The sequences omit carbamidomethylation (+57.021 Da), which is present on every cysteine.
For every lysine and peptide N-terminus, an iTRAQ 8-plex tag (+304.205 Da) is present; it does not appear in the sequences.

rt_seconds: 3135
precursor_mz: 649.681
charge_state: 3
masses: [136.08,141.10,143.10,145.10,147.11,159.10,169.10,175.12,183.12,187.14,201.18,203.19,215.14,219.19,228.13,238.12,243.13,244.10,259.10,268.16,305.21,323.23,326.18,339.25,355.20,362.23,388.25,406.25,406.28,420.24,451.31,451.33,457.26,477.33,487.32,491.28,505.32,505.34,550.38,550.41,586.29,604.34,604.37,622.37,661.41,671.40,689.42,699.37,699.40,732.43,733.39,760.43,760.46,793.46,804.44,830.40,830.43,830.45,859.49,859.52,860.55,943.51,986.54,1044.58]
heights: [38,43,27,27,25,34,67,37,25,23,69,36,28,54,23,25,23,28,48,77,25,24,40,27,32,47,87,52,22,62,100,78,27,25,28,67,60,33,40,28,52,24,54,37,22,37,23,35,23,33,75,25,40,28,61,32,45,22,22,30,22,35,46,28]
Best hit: DAIEAVTLMIENPAR
Confidence: very high, 99%
Next best: none found
Molecular formula: C77[13C]7H143N22[15N]O27S; Intensity explained: 25%; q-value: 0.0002; Protein match: UDP-glucuronate decarboxylase (Ahy_A03g016988, A0A445E4X9); Residues: 272-286; Organism: Arachis hypogaea; Order taken from the database: V6-T7, N12-A14
Ions assigned: y1 = 175.12, y3-NH3 = 326.18, b1 = 420.24, y4 = 457.26, b2 = 491.28, y5 = 586.29, b3 = 604.37, y6 = 699.37, b4 = 733.39, b5 = 804.44, y7 = 830.43, y8 = 943.51, b7-H2O = 986.54

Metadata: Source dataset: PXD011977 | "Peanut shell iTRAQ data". In terms of species, the sample is from Arachis hypogaea. Experimental condition: run type: fraction series; material: shell; extract: high-pH reversed-phase peptide fraction; itraq channels: mixed treatment conditions. The protein sample was treated with trypsin for digestion. Note that the instrument was TripleTOF 5600.